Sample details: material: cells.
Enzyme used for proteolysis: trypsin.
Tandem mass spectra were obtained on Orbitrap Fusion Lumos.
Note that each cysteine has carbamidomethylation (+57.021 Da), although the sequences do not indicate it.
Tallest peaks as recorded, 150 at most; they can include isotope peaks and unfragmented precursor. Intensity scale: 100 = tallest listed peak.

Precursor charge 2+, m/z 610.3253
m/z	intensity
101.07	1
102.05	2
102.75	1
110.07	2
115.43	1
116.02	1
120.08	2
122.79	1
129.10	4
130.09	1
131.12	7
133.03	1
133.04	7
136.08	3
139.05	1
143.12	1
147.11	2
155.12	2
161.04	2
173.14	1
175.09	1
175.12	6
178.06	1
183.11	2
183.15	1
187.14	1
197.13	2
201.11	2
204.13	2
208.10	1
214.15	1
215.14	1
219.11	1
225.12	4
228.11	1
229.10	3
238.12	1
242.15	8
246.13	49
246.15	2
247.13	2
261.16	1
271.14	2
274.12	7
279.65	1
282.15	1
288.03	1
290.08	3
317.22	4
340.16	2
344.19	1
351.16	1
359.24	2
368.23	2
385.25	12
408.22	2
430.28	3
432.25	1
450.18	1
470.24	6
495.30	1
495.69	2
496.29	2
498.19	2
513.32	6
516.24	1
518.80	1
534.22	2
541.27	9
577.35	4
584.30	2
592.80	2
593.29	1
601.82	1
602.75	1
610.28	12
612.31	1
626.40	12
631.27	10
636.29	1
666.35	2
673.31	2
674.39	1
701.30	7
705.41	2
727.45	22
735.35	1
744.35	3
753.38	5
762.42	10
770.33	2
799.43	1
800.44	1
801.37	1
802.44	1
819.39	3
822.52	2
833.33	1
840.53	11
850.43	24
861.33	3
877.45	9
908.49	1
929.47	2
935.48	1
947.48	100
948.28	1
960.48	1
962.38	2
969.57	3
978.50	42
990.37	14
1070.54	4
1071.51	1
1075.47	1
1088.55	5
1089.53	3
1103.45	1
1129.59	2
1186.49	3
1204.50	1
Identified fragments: 175.12 y1 +R, 246.15 y2 +A, 359.24 y3 +L, 430.28 y4 +A, 577.35 y5 +F, 705.41 y6 +Q, 762.42 y7 +G, 877.45 y8 +D, 978.50 y9 +T, 242.15 b2 +LQ, 960.48 y9-H2O, 1088.55 y10-H2O, 1089.53 y10-NH3, 225.12 b2-NH3, 214.15 a2, 601.82 p-NH3^2, 101.07 imm(Q), 120.08 imm(F)
Potential peptides:
* LQTDGQFALAR - 99%
Modified residues: none
Mass error: +0.3 ppm
Share of listed intensity explained: 19%